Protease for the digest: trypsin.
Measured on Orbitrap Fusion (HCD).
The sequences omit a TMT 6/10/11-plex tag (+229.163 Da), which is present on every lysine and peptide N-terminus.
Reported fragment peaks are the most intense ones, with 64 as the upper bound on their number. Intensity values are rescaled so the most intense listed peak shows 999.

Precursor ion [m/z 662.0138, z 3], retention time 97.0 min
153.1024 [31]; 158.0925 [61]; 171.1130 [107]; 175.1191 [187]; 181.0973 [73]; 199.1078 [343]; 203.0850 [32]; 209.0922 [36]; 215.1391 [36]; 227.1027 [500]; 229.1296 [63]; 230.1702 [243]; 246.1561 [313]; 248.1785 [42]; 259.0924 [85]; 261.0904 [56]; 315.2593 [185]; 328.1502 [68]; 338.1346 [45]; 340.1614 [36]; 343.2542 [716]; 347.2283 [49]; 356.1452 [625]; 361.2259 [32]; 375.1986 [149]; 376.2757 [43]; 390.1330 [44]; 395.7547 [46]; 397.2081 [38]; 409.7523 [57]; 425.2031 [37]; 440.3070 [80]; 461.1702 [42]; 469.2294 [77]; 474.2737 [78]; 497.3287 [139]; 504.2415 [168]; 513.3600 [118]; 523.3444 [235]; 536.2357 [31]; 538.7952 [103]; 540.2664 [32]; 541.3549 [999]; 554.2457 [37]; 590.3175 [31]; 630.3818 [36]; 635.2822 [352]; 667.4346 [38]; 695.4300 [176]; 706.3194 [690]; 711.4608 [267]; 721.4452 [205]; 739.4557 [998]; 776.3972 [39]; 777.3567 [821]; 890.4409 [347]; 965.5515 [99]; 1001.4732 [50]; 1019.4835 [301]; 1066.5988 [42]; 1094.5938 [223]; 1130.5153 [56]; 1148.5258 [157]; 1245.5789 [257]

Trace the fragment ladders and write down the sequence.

The precursor's neutral mass is 1983.020 Da, given m/z 662.0138 and charge 3+.

y-ion series, C-terminus onward, starting at 19.018 (water plus a proton):
y1 175.1191: +156.1013 = R
y2 246.1561: +71.0370 = A
y3 375.1986: +129.0425 = E
y4 504.2415: +129.0429 = E
y5 635.2822: +131.0407 = M
y6 706.3194: +71.0372 = A
y7 777.3567: +71.0373 = A
y8 890.4409: +113.0842 = L/I
y9 1019.4835: +129.0426 = E
y10 1148.5258: +129.0423 = E
y11 1245.5789: +97.0531 = P
Final y -> MH+: 738.45 = a gap that this step does not resolve

b series, N-terminal residue first, counted from a proton (1.007):
b1 343.2542: +342.2469 = L/I with the terminal +229.16
b2 440.3070: +97.0528 = P
b3 541.3549: +101.0479 = T
b5 739.4557: +198.1008 = a gap that could be P + T
b7 965.5515: +226.0958 = a gap that could be E + P
b8 1094.5938: +129.0423 = E

Reading, N- to C-terminus: LPT(198.1008 Da)PEELAAMEEAR (unresolved stretches are given as masses). L is written for L/I.

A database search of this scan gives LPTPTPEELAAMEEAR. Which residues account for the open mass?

198.1008 = PT (calculated 198.100)
Its calculated mass is 1983.019 Da, and the precursor gives 1983.020.

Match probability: 0.99
Annotated peaks: {"158.0925": "y(1)-17", "171.1130": "int PT-28", "175.1191": "y(1)", "181.0973": "int PT-18", "199.1078": "int PT", "203.0850": "int AM", "209.0922": "int PE-18", "227.1027": "int PE", "229.1296": "y(2)-17", "230.1702": "cleaved tag", "246.1561": "y(2)", "259.0924": "int EE", "261.0904": "int ME", "315.2593": "a(1)", "328.1502": "int TPE", "338.1346": "int PEE-18", "343.2542": "b(1)", "356.1452": "int PEE", "375.1986": "y(3)", "390.1330": "int MEE", "397.2081": "int PTPT", "425.2031": "int PTPE", "440.3070": "b(2)", "461.1702": "int AMEE", "469.2294": "int PEEL", "504.2415": "y(4)", "513.3600": "a(3)", "523.3444": "b(3)-18", "540.2664": "int PEELA", "541.3549": "b(3)", "554.2457": "int PTPEE", "635.2822": "y(5)", "706.3194": "y(6)", "711.4608": "a(5)", "721.4452": "b(5)-18", "739.4557": "b(5)", "777.3567": "y(7)", "890.4409": "y(8)", "965.5515": "b(7)", "1001.4732": "y(9)-18", "1019.4835": "y(9)", "1066.5988": "a(8)", "1094.5938": "b(8)", "1130.5153": "y(10)-18", "1148.5258": "y(10)", "1245.5789": "y(11)"}